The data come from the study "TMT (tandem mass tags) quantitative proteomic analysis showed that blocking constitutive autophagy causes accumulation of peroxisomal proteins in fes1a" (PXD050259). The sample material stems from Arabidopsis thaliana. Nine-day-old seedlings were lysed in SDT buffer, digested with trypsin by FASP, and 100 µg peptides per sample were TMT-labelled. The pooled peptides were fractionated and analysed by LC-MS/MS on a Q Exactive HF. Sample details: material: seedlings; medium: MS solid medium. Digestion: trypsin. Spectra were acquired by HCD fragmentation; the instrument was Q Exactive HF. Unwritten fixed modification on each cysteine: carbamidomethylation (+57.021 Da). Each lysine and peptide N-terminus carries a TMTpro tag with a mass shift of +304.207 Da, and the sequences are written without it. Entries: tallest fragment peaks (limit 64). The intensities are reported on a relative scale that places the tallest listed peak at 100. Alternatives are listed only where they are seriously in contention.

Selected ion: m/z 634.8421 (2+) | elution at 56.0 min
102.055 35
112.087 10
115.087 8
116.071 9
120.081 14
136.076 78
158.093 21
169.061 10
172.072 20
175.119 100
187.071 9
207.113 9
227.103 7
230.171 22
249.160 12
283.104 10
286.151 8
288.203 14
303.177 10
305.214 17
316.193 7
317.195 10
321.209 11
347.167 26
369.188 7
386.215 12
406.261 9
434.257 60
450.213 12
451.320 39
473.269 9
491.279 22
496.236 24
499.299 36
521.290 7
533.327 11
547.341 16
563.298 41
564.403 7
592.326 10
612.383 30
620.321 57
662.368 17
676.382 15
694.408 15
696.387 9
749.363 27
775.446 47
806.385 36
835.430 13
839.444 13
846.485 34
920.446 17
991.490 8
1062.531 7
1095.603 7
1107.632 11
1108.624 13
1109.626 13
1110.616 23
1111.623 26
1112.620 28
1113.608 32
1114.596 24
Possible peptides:
1) ELFVEGDR (confidence 0.98)
Modified residues: only the fixed ones | Precursor error: -2.9 ppm | Bond coverage: 5 of 7 | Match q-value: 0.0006 | Precursor neutral mass: 1267.670 Da | Order taken from the database: V4-E5, G6-D7
Peak labels: y1 (175.12) | b1 (434.26) | imm(E) (102.06) | y3 (347.17) | y1-NH3 (158.09) | whole tag (305.21) | b2 (547.34) | b3 (694.41) | imm(F) (120.08) | y7 (835.43) | imm(R-NH3) (112.09) | a1 (406.26)
Likely co-fragmented peptide: EGEEGNAAYILM(+15.99)QR, 3+, precursor 634.32. Ions: y2 (303.18) | y3 (450.21) | b2 (491.28) | y4 (563.30) | b3 (620.32) | y5 (676.38) | b4 (749.36) | b5 (806.39) | y6 (839.44)